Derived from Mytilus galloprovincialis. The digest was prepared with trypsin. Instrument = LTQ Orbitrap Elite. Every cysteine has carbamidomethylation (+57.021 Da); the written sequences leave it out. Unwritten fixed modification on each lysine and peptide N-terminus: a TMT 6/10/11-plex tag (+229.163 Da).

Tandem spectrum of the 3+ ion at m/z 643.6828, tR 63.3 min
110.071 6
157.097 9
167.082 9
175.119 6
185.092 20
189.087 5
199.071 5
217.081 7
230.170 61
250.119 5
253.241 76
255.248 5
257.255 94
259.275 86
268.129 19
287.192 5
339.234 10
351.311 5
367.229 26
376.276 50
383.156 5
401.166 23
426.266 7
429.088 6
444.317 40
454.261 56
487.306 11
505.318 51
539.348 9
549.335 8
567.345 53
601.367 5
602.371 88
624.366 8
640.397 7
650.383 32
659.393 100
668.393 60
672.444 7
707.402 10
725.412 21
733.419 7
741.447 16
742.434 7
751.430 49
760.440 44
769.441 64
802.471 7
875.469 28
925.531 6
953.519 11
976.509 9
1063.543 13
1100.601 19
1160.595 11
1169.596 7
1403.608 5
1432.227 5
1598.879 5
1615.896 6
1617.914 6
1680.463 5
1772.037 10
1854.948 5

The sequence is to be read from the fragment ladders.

With a charge of 3+, the precursor at m/z 643.6828 amounts to 1928.027 Da as a neutral molecule.

Start at 19.018 (water plus a proton) and follow the y series from the C-terminus:
y1 376.276: +357.258 = K(+229.16)
y2 505.318: +129.042 = E
y3 602.371: +97.053 = P
y4 659.393: +57.022 = G
y5 760.440: +101.047 = T
y6 875.469: +115.029 = D
y7 976.509: +101.040 = T
y8 1063.543: +87.034 = S
y9 1160.595: +97.052 = P
MH+ exceeds the last y ion by 768.44, corresponding to unidentified residues

The b-ion series, read from the N-terminus, with a start of 1.007 (one proton):
b1 367.229: +366.222 = H with the terminal +229.16
b2 454.261: +87.032 = S
b3 567.345: +113.084 = L/I
b4 668.393: +101.048 = T
b5 769.441: +101.048 = T
b7 953.519: +184.078 = a gap (could be P + S, in either order)
b9 1169.596: +216.077 = a gap (could be D + T, or E + S, in either order)

The peptide matched here is HSLTTPSTDTGPEK; its mass is calculated as 1928.026 Da. Note that the steps do not separate L from I.

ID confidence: 0.99
Identified fragments: [(376.276, "y1 +K"), (505.318, "y2 +E"), (602.371, "y3 +P"), (659.393, "y4 +G"), (760.440, "y5 +T"), (875.469, "y6 +D"), (976.509, "y7 +T"), (1063.543, "y8 +S"), (1160.595, "y9 +P"), (367.229, "b1 +H"), (454.261, "b2 +S"), (567.345, "b3 +L"), (668.393, "b4 +T"), (769.441, "b5 +T"), (953.519, "b7 +PS"), (1169.596, "b9 +TD"), (487.306, "y2-H2O"), (742.434, "y5-H2O"), (549.335, "b3-H2O"), (650.383, "b4-H2O"), (751.430, "b5-H2O"), (339.234, "a1"), (426.266, "a2"), (539.348, "a3"), (640.397, "a4"), (741.447, "a5"), (925.531, "a7"), (157.097, "internal-PS-CO"), (167.082, "internal-PS-H2O"), (185.092, "internal-PS"), (189.087, "internal-ST"), (199.071, "internal-TD-H2O"), (217.081, "internal-TD"), (401.166, "internal-PSTD"), (110.071, "immonium H"), (230.170, "intact tag")]